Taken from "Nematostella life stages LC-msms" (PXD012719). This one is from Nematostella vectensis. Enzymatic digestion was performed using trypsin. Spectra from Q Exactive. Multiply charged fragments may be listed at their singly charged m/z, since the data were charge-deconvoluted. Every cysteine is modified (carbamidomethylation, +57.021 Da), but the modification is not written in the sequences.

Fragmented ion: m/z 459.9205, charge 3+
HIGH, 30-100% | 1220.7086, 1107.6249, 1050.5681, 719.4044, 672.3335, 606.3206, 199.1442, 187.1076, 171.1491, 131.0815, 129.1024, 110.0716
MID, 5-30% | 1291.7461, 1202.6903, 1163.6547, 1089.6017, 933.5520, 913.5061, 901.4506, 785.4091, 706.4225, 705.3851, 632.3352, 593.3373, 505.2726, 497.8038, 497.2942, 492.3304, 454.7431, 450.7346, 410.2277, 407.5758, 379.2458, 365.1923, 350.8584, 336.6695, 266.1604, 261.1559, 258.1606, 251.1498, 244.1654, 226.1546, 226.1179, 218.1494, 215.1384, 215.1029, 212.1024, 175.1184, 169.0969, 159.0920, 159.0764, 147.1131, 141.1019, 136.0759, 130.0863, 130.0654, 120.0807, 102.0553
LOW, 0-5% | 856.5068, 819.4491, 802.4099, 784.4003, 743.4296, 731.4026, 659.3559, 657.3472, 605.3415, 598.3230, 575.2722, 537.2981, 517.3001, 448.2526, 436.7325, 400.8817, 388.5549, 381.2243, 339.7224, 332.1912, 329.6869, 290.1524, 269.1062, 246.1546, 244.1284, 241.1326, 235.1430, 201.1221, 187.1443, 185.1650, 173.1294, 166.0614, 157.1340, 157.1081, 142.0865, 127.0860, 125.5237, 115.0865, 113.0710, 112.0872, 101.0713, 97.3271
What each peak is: 147.1131 [y1 +K], 261.1559 [y2 +N], 131.0815 [y2 2+], 332.1912 [y3 +A], 575.2722 [y5 +NE], 672.3335 [y6 +P], 336.6695 [y6 2+], 785.4091 [y7 +I], 913.5061 [y8 +K], 1050.5681 [y9 +H], 350.8584 [y9 3+], 1163.6547 [y10 +I], 388.5549 [y10 3+], 215.1029 [b2 +DV], 593.3373 [b5 +IHK], 706.4225 [b6 +I], 129.1024 [y1-H2O], 130.0863 [y1-NH3], 244.1284 [y2-NH3], 448.2526 [y8-H2O 2+], 187.1076 [a2], 379.2458 [int. IHK], 492.3304 [int. IHKI], 102.0553 [immonium E], 110.0716 [immonium H]
Likeliest peptide: DVIHKIPNEANK, probability 99%
Mods: none | Elemental formula: C60H100N18O19 | Precursor mass error: -1.1 ppm | Matched intensity: 36% | Backbone bonds with an ion: 9 of 11 | Protein: Vitellogenin (NEMVEDRAFT_v1g205229, A7S177) | Residues: 29-40 | Protein's organism: Nematostella vectensis | Precursor neutral mass: 1376.740 Da | Termini: one end was not made by the enzyme | Stretches of unproven order: D1-V2, N8-E9